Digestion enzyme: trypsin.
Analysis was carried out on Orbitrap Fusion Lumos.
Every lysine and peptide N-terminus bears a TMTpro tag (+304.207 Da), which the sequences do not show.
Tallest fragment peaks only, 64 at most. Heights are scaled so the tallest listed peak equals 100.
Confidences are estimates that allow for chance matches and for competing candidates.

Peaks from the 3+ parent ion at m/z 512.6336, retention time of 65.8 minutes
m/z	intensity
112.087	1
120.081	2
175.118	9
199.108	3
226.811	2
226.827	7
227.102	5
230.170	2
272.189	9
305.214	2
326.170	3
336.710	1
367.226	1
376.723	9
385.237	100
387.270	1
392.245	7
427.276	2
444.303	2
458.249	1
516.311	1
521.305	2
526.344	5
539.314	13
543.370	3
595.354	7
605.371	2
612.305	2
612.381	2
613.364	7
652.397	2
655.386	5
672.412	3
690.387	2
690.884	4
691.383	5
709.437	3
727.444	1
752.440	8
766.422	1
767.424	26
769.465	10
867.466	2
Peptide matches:
  SFIDPEVLRR | 99%
Mods: only the fixed ones
Precursor mass error: -0.2 ppm
Cleavages seen: 8 of 9
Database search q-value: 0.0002
Neutral mass: 1534.879 Da
Assigned peaks:
- y6++, 385.24
- b4, 767.42
- b2, 539.31
- y6, 769.47
- y1, 175.12
- y6-NH3++, 376.72
- y4++, 272.19
- y6-NH3, 752.44
- b1, 392.25
- int(PEVLR), 595.35
- y5-NH3, 655.39
- y4-NH3, 526.34
- int(PE), 227.10
- y4, 543.37
- y5, 672.41
- int(IDP), 326.17
- int(PE-CO), 199.11
- y7-NH3, 867.47
- b3, 652.40
- immonium F, 120.08
- y3-NH3, 427.28
- y3, 444.30
- b2-H2O, 521.31
- whole tag, 305.21
- y5++, 336.71
- immonium R-NH3, 112.09